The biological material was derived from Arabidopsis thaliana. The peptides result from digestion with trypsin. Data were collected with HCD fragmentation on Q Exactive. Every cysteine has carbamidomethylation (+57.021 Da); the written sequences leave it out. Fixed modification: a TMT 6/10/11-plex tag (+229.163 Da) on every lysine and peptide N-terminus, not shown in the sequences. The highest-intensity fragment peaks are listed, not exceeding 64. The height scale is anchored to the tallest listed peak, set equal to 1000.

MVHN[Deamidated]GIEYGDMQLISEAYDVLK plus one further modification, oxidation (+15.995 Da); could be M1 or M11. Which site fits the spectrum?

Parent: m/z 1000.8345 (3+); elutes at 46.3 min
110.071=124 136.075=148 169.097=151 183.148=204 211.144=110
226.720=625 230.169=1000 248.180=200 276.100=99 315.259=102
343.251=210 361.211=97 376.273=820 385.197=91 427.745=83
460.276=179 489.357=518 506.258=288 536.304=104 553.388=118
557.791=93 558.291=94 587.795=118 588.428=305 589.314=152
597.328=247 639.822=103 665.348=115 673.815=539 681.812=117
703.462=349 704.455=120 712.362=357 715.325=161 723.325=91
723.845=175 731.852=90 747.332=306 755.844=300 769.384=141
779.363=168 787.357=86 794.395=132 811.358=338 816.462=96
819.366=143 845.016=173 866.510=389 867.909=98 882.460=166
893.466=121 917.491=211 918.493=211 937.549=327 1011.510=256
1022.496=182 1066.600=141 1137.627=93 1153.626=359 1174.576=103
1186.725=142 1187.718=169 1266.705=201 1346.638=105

M11, not M1, is consistent with b7++ at 506.258, b10++ at 673.815 and b4 at 712.362. Assigned site M11: MVHN[Deamidated]GIEYGDM[Oxidation]QLISEAYDVLK.

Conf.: high
Peak labels: immonium H at 110.071, immonium Y at 136.075, whole tag at 230.169, M[Oxidation]Q internal at 276.100, b1 at 361.211, y1 at 376.273, b5++ at 385.197, b2 at 460.276, y2 at 489.357, b7++ at 506.258, b8++ at 587.795, y3 at 588.428, b3 at 597.328, b10++ at 673.815, y4 at 703.462, y4 M+1 at 704.455, b4 at 712.362, b11++ at 747.332, b5 at 769.384, b12++ at 811.358, y5 at 866.510, b13++ at 867.909, b6 at 882.460, y6 at 937.549, b7 at 1011.510, y7 at 1066.600, y8 at 1153.626, b8 at 1174.576, y9 at 1266.705, b10 at 1346.638